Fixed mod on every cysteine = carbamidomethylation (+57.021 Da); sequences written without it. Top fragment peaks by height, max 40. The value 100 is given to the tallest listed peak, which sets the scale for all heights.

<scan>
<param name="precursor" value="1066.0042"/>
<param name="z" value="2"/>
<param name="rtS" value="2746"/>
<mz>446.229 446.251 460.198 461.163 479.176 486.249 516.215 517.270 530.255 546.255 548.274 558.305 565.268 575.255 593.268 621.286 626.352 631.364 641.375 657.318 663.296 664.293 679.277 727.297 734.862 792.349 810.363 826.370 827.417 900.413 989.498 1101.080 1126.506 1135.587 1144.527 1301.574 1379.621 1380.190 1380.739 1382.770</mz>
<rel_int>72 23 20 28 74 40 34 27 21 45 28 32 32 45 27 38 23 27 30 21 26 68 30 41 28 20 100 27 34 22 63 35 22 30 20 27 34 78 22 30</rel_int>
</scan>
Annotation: 446.229: y4+, 461.163: b4-H2O+, 479.176: b4+, 486.249: y10-NH3++, 517.270: y5+, 663.296: b6+, 734.862: y14++, 792.349: b7-H2O+, 810.363: b7+, 1135.587: y11+, 1301.574: b12+
ID: DFDTLAFADFSAAEIAAAER, strong, 90%
Modified residues: none
Molecular formula: C95H139N23O33
Calculated monoisotopic mass: 2129.9906 Da
Precursor error: +1.5 ppm
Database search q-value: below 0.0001
Organism: Caulobacter vibrioides
Neutral mass: 2129.994 Da
Residues the ladder does not order: D1-T4, L5-A6, A8-D9, F10-A12, A13-I15, A17-R20

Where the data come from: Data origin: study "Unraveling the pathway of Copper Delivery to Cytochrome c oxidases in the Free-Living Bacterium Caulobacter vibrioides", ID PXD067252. Sample: Caulobacter vibrioides NA1000. Experimental condition: strain: NA1000; material: whole cells. For digestion, trypsin was used. Analysis was carried out on timsTOF Pro.